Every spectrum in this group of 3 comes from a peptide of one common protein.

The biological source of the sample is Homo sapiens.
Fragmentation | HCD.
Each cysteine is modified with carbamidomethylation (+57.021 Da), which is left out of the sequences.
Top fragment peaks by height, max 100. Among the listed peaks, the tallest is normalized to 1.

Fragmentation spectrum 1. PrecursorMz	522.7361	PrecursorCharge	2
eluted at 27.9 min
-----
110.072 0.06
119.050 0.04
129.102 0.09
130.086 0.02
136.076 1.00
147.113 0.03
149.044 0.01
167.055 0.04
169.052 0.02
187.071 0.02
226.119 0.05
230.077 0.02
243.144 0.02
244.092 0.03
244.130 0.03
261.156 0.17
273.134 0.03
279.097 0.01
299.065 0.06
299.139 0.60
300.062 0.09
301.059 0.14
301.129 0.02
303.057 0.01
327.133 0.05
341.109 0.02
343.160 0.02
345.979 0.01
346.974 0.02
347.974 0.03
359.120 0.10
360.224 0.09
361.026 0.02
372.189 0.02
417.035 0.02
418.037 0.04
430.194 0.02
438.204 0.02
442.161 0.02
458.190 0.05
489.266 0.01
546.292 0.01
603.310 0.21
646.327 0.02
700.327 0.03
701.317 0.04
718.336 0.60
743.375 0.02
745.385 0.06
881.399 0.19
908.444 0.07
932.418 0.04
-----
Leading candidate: YYDGGEVNK
Confidence in the match: firm
Runners-up: nothing close
Fragment matches: 136.076 is Imm-Y; 299.139 is a2; 718.336 is y7; 603.310 is y6; 881.399 is y8; 261.156 is y2; 359.120 is int(DGGE); 360.224 is y3; 129.102 is y1-H2O; 327.133 is b2; 147.113 is y1; 244.130 is y2-NH3; 244.092 is int(GGE); 700.327 is y7-H2O; 230.077 is int(DGG); 187.071 is int(GE); 343.160 is int(EVN); 243.144 is y2-H2O; 442.161 is b3; 130.086 is y1-NH3; 546.292 is y5; 279.097 is int(YD); 489.266 is y4

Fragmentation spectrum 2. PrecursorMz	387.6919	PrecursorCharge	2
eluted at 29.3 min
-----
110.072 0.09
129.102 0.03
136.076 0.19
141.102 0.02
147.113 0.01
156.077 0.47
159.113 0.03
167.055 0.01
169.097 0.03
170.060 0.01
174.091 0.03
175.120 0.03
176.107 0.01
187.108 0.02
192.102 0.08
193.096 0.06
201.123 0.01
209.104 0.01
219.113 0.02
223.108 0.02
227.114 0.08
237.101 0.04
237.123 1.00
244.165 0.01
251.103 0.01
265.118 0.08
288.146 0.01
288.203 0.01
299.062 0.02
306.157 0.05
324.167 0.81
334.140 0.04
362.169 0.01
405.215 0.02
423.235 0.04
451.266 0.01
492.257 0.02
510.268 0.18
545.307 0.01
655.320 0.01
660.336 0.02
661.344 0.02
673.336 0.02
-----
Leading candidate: TYSVPAH
Confidence in the match: firm
Runners-up: nothing close
Fragment matches: 237.123 is a2; 324.167 is y3; 156.077 is y1; 136.076 is Imm-Y; 510.268 is y5; 110.072 is Imm-H; 227.114 is y2; 265.118 is b2; 306.157 is y3-H2O; 423.235 is y4; 334.140 is b3-H2O; 169.097 is int(PA); 159.113 is int(SV-CO); 187.108 is int(SV); 141.102 is int(PA-CO); 673.336 is y6; 492.257 is y5-H2O; 223.108 is int(YS-CO); 251.103 is int(YS); 209.104 is y2-H2O; 655.320 is y6-H2O

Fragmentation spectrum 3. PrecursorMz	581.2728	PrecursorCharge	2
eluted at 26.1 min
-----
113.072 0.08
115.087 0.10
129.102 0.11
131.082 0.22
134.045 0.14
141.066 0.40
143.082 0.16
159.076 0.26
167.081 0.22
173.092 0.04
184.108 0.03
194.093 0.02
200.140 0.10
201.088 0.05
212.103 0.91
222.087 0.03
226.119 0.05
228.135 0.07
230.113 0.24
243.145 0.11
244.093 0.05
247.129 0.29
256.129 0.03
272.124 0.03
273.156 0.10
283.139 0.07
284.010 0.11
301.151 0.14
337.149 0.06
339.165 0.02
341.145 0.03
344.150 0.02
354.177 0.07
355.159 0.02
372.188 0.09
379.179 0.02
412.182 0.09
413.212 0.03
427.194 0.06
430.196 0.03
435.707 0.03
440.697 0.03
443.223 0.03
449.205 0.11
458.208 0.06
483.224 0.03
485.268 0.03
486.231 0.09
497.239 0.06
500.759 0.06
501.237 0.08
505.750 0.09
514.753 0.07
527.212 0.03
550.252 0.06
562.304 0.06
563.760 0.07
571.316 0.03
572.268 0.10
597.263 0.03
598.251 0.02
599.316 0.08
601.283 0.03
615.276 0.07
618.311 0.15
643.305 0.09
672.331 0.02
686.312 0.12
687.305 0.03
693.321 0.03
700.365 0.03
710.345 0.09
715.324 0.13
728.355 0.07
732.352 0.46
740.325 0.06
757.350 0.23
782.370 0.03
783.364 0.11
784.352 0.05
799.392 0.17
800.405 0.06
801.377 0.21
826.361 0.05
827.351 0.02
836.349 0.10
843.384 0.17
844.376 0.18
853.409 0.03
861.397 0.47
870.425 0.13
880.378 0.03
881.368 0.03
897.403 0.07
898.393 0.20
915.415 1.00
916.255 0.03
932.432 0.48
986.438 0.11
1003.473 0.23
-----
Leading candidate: GTAAENKENLD
Confidence in the match: firm
Runners-up: nothing close
Fragment matches: 915.415 is b9; 212.103 is b3-H2O; 932.432 is y8; 861.397 is y7; 732.352 is y6; 141.066 is b2-H2O; 247.129 is y2; 159.076 is b2; 230.113 is b3; 1003.473 is y9; 131.082 is a2; 801.377 is b8; 898.393 is b9-NH3; 844.376 is y7-NH3; 843.384 is y7-H2O; 143.082 is int(AA); 618.311 is y5; 301.151 is b4; 134.045 is y1; 715.324 is y6-NH3; 783.364 is b8-H2O; 986.438 is y9-NH3; 449.205 is b9-H2O++; 243.145 is int(NK); 115.087 is int(AA-CO); 200.140 is int(NL-CO); 572.268 is precursor-H2O++; 273.156 is a4; 412.182 is b5-H2O; 372.188 is int(ENK); 505.750 is b10-H2O++; 486.231 is int(NKEN); 897.403 is b9-H2O; 514.753 is b10++; 354.177 is int(ENK-H2O); 283.139 is b4-H2O; 228.135 is int(NL); 458.208 is b9++; 201.088 is int(AE); 784.352 is b8-NH3; 244.093 is int(EN); 173.092 is int(TA); 430.196 is b5; 601.283 is y5-NH3; 527.212 is b6-NH3; 272.124 is int(AAE); 485.268 is int(KENL); 443.223 is int(AENK); 344.150 is y3-NH3; 672.331 is b7

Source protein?
Holocytochrome c-type synthase (HCCS, P53701).

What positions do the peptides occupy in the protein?
TYSVPAH (50-56), GTAAENKENLD (70-80), YYDGGEVNK (228-236).

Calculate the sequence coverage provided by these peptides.
The peptides cover 27 of the 268 residues, i.e. 10%.